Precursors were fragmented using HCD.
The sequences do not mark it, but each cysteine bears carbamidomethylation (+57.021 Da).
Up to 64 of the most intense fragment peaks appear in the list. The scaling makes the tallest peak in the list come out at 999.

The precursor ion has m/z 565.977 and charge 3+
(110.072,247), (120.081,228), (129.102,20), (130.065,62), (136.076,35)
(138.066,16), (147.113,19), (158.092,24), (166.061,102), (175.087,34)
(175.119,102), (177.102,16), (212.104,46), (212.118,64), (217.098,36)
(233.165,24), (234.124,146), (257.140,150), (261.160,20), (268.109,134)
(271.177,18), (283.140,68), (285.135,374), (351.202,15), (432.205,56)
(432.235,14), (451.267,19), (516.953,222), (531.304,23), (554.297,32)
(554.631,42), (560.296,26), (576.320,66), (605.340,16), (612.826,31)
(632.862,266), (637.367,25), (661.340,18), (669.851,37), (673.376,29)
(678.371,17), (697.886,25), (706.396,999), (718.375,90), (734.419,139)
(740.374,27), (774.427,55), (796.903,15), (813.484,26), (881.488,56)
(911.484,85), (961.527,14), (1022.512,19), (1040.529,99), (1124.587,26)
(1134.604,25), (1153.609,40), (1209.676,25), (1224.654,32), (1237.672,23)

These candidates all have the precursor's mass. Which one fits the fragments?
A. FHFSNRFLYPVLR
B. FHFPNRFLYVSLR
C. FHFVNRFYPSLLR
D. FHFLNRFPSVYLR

D, sequence FHFLNRFPSVYLR. Matching the b and y ions to the spectrum gives 5 for A, 7 for B, 5 for C and 10 for D.

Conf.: 99%
Assigned peaks:
* 110.072 = immonium H
* 120.081 = immonium F
* 136.076 = immonium Y
* 158.092 = y1-17
* 175.119 = y1
* 233.165 = internal-FL-28
* 257.140 = a2
* 261.160 = internal-FL
* 271.177 = y2-17
* 285.135 = b2
* 432.205 = b3
* 451.267 = y3
* 516.953 = y12^3
* 531.304 = internal-FLNR
* 560.296 = precursor-17^3
* 576.320 = y9^2
* 632.862 = y10^2
* 637.367 = y5
* 697.886 = y11-17^2
* 706.396 = y11^2
* 734.419 = y6
* 881.488 = y7
* 1134.604 = y9-17